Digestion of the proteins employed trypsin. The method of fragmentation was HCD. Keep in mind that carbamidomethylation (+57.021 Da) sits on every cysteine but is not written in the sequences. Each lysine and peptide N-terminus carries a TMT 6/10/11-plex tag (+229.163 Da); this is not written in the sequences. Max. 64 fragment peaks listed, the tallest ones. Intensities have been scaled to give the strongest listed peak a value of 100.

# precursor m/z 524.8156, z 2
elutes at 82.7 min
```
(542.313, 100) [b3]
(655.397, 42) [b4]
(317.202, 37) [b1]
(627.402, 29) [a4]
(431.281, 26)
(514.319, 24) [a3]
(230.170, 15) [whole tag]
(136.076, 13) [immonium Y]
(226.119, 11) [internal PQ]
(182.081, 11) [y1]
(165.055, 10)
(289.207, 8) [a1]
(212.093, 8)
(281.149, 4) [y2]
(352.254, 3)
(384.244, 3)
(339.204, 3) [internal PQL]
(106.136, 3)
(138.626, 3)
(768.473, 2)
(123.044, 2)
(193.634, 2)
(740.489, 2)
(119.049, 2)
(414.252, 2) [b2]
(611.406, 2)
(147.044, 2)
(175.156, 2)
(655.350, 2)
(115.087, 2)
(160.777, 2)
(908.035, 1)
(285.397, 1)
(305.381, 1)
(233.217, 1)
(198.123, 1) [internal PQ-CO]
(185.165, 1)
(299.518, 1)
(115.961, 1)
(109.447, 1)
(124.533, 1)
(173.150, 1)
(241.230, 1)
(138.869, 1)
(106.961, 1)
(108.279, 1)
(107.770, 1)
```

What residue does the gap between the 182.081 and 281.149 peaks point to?
Spacing 99.068 -> valine (V), residue mass 99.068.

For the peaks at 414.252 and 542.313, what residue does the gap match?
Observed 128.061, residue mass 128.059, matched to glutamine (Q).

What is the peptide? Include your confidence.
* SPQLLVY, 98%